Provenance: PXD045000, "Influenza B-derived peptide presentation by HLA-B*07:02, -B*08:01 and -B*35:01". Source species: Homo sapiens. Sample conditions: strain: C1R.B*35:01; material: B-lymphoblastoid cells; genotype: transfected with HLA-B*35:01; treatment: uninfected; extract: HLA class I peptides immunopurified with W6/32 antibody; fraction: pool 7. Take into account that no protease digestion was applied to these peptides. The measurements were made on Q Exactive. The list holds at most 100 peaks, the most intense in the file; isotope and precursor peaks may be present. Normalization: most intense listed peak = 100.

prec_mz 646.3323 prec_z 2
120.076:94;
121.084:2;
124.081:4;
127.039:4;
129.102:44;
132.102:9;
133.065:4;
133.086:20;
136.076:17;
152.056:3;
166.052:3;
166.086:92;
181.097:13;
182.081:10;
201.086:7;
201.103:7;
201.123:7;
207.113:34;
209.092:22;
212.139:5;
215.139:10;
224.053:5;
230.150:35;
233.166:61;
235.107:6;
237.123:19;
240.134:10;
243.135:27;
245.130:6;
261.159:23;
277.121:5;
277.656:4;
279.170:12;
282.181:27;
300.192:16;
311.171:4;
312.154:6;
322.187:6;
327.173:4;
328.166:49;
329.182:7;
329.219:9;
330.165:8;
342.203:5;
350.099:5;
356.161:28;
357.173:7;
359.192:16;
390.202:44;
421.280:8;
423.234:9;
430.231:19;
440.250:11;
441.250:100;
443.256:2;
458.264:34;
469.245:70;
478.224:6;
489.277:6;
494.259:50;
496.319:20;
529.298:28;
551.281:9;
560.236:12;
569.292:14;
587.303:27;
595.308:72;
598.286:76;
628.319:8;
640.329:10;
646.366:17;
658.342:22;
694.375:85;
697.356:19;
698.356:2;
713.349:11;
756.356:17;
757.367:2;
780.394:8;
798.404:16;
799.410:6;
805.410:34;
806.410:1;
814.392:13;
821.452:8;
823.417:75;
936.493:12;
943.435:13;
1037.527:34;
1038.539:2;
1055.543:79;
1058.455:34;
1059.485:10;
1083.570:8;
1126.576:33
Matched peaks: a4 = 441.250 | y1 = 166.086 | y6 = 694.375 | b9 = 1055.543 | b5 = 598.286 | y7 = 823.417 | y5 = 595.308 | b4 = 469.245 | internal-FL-CO = 233.166 | y4 = 494.259 | a3 = 328.166 | internal-FLE = 390.202 | internal-TK = 230.150 | y7-H2O = 805.410 | b9-H2O = 1037.527 | internal-EVTK = 458.264 | b10 = 1126.576 | b3 = 356.161 | internal-LE = 243.135 | internal-FL = 261.159 | b2 = 209.092 | internal-TKEA = 430.231 | b6 = 697.356 | y2 = 237.123 | internal-TKE = 359.192 | b7 = 798.404 | a2 = 181.097 | y8 = 936.493 | internal-LE-CO = 215.139 | internal-VTK = 329.219 | internal-EVT = 330.165 | b7-H2O = 780.394 | y9 = 1083.570 | internal-KEA = 329.182 | internal-VT = 201.123 | internal-EA = 201.086 | internal-PF = 245.130 | internal-EVT-H2O = 312.154 | b7 isotope = 799.410 | internal-LEV = 342.203 | internal-TK-H2O = 212.139 | internal-KEA-H2O = 311.171 | b9-H2O isotope = 1038.539 | b6 isotope = 698.356 | y7-H2O isotope = 806.410
Candidate peptides:
1. [Gln->pyro-Glu]-QPFLEVTKEAF: 99%
Modified residues: cyclisation to pyroglutamate on the N-terminus; Chemical formula: C62H90N12O18; Calculated monoisotopic mass: 1290.6496 Da; Matched intensity: 66%; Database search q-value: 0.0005; Organism: Homo sapiens